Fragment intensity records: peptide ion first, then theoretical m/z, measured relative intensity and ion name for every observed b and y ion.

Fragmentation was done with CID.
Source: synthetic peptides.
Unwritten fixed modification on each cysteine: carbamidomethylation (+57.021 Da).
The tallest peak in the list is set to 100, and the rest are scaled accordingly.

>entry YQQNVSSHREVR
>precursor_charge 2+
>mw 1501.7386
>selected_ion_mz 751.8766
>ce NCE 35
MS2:
274.187 61 [y(2)+]
292.129 12 [b(2)+]
403.230 12 [y(3)+]
420.188 5 [b(3)+]
435.731 3 [y(7)++]
485.265 3 [y(8)++]
534.231 8 [b(4)+]
542.286 16 [y(9)++]
550.765 3 [b(9)++]
559.331 5 [y(4)+]
606.316 19 [y(10)++]
615.286 8 [b(10)++]
633.299 11 [b(5)+]
664.821 14 [b(11)++]
670.345 5 [y(11)++]
696.390 14 [y(5)+]
720.331 9 [b(6)+]
783.422 3 [y(6)+]
870.454 11 [y(7)+]
944.422 8 [b(8)+]
969.522 3 [y(8)+]
1083.565 5 [y(9)+]
1100.523 14 [b(9)+]
1211.624 6 [y(10)+]
1229.566 100 [b(10)+]
1328.634 38 [b(11)+]

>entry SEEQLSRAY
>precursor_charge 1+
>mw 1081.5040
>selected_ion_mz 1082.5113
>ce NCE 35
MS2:
346.124 1 [b(3)+]
409.219 2 [y(3)+]
474.183 5 [b(4)+]
496.251 3 [y(4)+]
587.267 7 [b(5)+]
609.336 6 [y(5)+]
674.299 3 [b(6)+]
737.394 55 [y(6)+]
830.400 47 [b(7)+]
866.437 100 [y(7)+]
901.437 20 [b(8)+]
995.479 2 [y(8)+]

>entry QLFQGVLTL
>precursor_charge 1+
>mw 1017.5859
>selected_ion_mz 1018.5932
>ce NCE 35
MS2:
389.218 12 [b(3)+]
502.324 6 [y(5)+]
517.277 24 [b(4)+]
574.298 6 [b(5)+]
630.382 37 [y(6)+]
673.367 66 [b(6)+]
777.451 71 [y(7)+]
786.451 100 [b(7)+]
887.499 100 [b(8)+]